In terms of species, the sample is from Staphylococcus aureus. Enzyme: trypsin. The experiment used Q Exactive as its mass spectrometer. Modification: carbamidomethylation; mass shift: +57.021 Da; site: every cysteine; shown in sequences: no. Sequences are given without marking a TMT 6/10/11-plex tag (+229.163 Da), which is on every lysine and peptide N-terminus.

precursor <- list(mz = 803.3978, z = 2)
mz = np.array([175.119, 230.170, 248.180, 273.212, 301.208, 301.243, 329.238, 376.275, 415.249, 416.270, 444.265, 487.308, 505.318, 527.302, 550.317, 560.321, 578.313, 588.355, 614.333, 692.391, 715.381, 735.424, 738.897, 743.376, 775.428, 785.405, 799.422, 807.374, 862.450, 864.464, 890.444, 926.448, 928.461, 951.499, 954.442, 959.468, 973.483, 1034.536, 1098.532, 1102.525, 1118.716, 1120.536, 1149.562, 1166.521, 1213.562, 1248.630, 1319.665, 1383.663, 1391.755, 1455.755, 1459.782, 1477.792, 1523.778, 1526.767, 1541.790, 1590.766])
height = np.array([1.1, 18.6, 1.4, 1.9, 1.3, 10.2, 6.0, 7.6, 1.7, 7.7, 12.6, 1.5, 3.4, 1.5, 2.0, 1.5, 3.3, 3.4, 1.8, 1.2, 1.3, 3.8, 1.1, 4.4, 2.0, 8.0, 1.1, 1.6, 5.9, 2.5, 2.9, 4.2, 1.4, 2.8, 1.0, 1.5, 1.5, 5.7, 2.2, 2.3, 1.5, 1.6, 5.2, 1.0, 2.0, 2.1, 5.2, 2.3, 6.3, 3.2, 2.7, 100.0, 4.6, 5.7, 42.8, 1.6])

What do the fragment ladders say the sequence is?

The precursor is at m/z 803.3978, its charge is 2+, and its neutral mass is 1604.781 Da.

y ions: C-terminus first, starting mass water plus a proton (19.018):
y1 376.275: +357.257 = K(+229.16)
y2 505.318: +129.043 = E
y4 799.422: +294.104 = possibly F + M(+15.99), or M + Y (order not shown)
y5 928.461: +129.039 = E
Mass difference, last y ion to MH+: 677.33 = a gap, not read here

b series | from N-terminus | start H+ (1.007):
b1 329.238: +328.231 = V with the terminal +229.16
b2 444.265: +115.027 = D
b ion 807.374: +363.109 = a gap, not read here
b ion 954.442: +147.068 = F
Gap between the last b ion and the whole peptide (MH+, less water): 633.34 = a gap, not read here

Across the two ladders, b 444.265 to the complement of y 928.461: 234.07 = possibly M(+15.99) + S (order not shown)
Across the two ladders, b 954.442 to the complement of y 505.318: 147.04 = M(+15.99)

Combined: VD<gap 234.07>EFM[Oxidation]EK. These steps give only the mass of each gap.

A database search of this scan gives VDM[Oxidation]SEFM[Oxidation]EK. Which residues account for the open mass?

234.07 = M[Oxidation]S (calculated 234.067)
The peptide's calculated mass is 1604.783 Da.

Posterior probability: 99%
Assigned peaks: whole tag at 230.17, b2 at 444.27, a1 at 301.24, a2 at 416.27, y1 at 376.28, b1 at 329.24, b5-CH4SO at 743.38, a6 at 926.45, y4-CH4SO at 735.42, y3-CH4SO at 588.36, y2 at 505.32, b6-CH4SO at 890.44, y6-CH4SO at 951.50, y5-CH4SO at 864.46, y7-CH4SO at 1098.53, y8-CH4SO at 1213.56, b4-CH4SO at 614.33, b5 at 807.37, b3-CH4SO at 527.30, y2-H2O at 487.31, y5 at 928.46, y4 at 799.42, b6 at 954.44, b8-CH4SO at 1166.52